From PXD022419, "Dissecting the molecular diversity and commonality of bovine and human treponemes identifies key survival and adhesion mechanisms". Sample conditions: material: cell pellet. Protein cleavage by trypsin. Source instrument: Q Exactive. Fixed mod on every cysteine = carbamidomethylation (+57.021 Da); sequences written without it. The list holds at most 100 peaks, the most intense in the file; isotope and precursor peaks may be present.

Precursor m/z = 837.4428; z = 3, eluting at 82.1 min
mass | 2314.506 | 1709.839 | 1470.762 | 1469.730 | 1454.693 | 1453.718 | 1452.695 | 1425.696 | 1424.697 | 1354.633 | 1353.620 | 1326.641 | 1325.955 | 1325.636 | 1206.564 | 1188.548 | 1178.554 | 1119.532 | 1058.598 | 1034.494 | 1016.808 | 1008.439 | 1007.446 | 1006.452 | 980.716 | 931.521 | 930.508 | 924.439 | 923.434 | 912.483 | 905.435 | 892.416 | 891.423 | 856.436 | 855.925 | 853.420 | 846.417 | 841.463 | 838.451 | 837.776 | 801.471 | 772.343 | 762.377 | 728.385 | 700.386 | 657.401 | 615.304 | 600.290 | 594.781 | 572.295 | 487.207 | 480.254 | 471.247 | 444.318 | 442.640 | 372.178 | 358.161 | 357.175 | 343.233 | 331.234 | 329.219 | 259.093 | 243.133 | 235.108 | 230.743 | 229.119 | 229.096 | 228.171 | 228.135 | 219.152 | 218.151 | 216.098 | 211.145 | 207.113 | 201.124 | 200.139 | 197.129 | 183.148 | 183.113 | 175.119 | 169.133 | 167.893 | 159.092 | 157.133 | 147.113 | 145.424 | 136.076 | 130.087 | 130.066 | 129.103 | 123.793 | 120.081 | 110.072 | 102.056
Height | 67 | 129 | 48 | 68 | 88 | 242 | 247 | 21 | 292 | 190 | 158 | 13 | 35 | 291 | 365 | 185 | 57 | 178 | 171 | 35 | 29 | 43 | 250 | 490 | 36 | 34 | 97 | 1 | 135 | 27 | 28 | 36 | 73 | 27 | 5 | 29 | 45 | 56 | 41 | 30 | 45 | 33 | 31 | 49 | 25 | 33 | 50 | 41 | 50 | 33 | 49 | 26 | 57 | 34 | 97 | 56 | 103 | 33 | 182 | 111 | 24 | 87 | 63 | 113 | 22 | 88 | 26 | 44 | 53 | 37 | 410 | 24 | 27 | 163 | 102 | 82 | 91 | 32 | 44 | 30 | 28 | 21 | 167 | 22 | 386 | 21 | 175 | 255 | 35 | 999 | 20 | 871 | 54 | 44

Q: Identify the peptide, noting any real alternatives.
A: AYLREEEDLSFVKEVEELIAK, 99%

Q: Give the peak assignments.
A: 147.113 is y1+, 218.151 is y2+, 331.234 is y3+, 444.318 is y4+, 801.471 is y7+, 930.508 is y8+, 1058.598 is y9+, 235.108 is b2+, 762.377 is b6+, 891.423 is b7+, 1006.452 is b8+, 1119.532 is b9+, 1206.564 is b10+, 1353.620 is b11+, 1452.695 is b12+, 1709.839 is b14+, 129.103 is y1-H2O+, 130.087 is y1-NH3+, 200.139 is y2-H2O+, 201.124 is y2-NH3+, 1188.548 is b10-H2O+, 594.781 is b10-H2O++, 846.417 is b14-H2O++, 207.113 is a2+, 1325.636 is a11+, 1424.697 is a12+, 228.171 is internal-VK, 229.119 is internal-DL, 243.133 is internal-EL, 259.093 is internal-EE, 358.161 is internal-EDL, 372.178 is internal-EEL, 471.247 is internal-VEEL, 487.207 is internal-EEDL, 102.056 is immonium E, 120.081 is immonium F, 136.076 is immonium Y, 219.152 is y2+ M+1, 1326.641 is a11+ M+1, 1354.633 is b11+ M+1, 1425.696 is a12+ M+1

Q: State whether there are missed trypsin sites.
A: Uncut after R4 and K13; total 2.

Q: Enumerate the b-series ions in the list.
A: b2, b6, b7, b8, b9, b10, b11, b12 and b14.